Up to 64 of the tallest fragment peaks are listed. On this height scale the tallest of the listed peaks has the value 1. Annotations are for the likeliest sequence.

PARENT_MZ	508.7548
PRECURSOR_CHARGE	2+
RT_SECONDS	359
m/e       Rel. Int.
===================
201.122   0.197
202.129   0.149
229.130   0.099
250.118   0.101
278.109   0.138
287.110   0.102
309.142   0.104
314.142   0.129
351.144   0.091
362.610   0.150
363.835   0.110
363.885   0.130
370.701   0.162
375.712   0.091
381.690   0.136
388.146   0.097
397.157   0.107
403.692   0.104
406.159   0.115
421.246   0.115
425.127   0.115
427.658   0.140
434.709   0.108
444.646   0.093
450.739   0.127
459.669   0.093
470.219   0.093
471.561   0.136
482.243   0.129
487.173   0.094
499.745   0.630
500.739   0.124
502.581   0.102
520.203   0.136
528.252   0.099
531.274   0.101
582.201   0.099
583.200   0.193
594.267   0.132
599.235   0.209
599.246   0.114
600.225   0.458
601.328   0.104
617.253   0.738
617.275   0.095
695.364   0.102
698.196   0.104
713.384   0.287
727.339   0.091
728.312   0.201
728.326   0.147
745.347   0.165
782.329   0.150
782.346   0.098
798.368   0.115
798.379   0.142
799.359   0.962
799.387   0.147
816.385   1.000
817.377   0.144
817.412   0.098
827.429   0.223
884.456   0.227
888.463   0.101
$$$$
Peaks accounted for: y8 816.385, y8-NH3 799.359, y6 617.253, prec-H2O^2+ 499.745, y6-NH3 600.225, b7 713.384, b9 884.456, b8 827.429, b2 201.122, y7 745.347, y7-NH3 728.326, y8-H2O iso1 799.387, y8-H2O 798.379, y5 520.203, y6-H2O 599.246, b7-H2O 695.364, SENG internal 388.146, y7-H2O 727.339
Putative IDs:
1. SLAKPSENGN 99%
PTMs: none
Elemental formula: C41H69N13O17
Monoisotopic mass: 1015.4934 Da
Bond coverage: 7 of 9
Protein's organism: Mus musculus
Neutral mass: 1015.495 Da

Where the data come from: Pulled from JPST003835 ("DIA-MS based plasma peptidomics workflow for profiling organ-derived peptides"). Material from Mus musculus was analysed. The sample: material: kidney; extract: endogenous peptide extract. Sample preparation did not include digestion with a protease. The measurements were made on timsTOF HT.